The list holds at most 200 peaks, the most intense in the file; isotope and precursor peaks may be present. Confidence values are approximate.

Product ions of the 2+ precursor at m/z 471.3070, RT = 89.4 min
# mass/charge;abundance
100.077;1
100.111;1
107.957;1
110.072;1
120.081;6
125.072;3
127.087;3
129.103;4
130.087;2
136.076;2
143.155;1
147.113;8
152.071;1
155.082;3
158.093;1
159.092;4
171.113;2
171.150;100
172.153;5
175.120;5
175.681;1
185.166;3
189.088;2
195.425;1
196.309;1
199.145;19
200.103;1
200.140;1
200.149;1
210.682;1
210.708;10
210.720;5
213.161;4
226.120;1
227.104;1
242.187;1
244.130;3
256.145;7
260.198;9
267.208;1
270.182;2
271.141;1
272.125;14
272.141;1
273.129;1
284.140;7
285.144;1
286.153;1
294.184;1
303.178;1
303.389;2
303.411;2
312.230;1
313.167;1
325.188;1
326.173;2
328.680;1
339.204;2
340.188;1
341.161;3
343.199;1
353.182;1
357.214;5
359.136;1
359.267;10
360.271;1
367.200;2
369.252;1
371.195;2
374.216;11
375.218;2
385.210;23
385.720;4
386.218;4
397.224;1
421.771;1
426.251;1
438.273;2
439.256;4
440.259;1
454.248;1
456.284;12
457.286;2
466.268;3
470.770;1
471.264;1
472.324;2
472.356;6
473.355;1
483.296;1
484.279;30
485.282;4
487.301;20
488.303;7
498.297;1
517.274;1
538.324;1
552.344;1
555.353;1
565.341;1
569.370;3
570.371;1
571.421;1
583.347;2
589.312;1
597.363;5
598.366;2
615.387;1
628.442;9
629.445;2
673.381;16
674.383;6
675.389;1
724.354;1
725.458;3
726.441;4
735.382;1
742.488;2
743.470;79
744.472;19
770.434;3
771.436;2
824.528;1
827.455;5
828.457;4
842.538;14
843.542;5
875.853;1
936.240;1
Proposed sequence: VVN[+0.9840]GVLVIK [99%]
Modified residues: deamidation on N3
Molecular formula: C44H80N10O12
Explained intensity: 55%
Bonds covered: 7 of 8
Protein match: Trifunctional enzyme subunit alpha, mitochondrial (Mtpalpha, Q9V397)
Location: 56-64
Protein's organism: Drosophila melanogaster
Order taken from the database: V5-L6
Fragment ions: y1-H2O (129.103), y1-NH3 (130.087), y1 (147.113), a2 (171.150), a2 iso1 (172.153), int. VL-CO (185.166), b2 (199.145), b2 iso1 (200.149), int. VL (213.161), y2-H2O (242.187), y2 (260.198), int. GVL (270.182), int. VN[+0.9840]G (272.125), int. VN[+0.9840]G iso1 (273.129), int. VLV (312.230), a4 (343.199), b4-H2O (353.182), y3 (359.267), y3 iso1 (360.271), int. GVLV (369.252), b4 (371.195), int. N[+0.9840]GVL (385.210), y8++ (421.771), a6 (555.353), b6-H2O (565.341), y5 (571.421), b6 (583.347), y6 (628.442), y6 iso1 (629.445), y7-NH3 (726.441), y7 (743.470), y7 iso1 (744.472), y8 (842.538), y8 iso1 (843.542)

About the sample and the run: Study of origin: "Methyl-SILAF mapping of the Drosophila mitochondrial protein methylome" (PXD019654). The sample was sourced from Drosophila melanogaster. The peptides come from proteins digested with trypsin. Dissociation method: HCD.